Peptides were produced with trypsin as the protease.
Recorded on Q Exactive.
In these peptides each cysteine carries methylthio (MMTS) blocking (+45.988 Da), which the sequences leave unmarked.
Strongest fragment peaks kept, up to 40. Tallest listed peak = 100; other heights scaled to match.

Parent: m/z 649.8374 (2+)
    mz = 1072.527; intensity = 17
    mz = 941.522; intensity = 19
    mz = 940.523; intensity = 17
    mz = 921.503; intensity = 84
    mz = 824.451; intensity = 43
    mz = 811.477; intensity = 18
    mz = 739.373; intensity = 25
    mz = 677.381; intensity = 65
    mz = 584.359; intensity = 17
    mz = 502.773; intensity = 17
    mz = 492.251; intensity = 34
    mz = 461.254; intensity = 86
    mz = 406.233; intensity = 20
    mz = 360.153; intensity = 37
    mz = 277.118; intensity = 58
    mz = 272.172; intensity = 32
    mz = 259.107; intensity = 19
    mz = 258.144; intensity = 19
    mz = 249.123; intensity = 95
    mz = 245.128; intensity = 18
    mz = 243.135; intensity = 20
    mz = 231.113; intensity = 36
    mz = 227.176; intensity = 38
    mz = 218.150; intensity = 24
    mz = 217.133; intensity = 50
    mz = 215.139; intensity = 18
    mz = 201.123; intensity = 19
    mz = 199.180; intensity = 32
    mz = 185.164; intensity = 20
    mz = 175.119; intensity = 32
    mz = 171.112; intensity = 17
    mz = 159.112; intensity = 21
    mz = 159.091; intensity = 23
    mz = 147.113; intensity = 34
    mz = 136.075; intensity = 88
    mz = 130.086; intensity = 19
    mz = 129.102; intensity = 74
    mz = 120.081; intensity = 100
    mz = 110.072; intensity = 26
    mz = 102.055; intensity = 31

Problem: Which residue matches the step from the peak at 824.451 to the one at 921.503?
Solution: The observed gap, 97.052, agrees with the residue mass of proline (P), 97.053.

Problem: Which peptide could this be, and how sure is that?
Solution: EFTPFGTITSAK
Conf.: high, 99%

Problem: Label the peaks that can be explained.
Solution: 147.113 is y1, 218.150 is y2, 406.233 is y4, 677.381 is y7, 824.451 is y8, 921.503 is y9, 461.254 is y9++, 277.118 is b2, 129.102 is y1-H2O, 130.086 is y1-NH3, 201.123 is y2-NH3, 502.773 is y10-H2O++, 259.107 is b2-H2O, 360.153 is b3-H2O, 102.055 is a1, 249.123 is a2, 215.139 is int. TI, 217.133 is int. PF-CO, 245.128 is int. PF, 120.081 is immonium F

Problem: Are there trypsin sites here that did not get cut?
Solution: None.

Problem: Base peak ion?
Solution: The signal at m/z 120.081 corresponds to immonium F, namely the immonium ion of phenylalanine.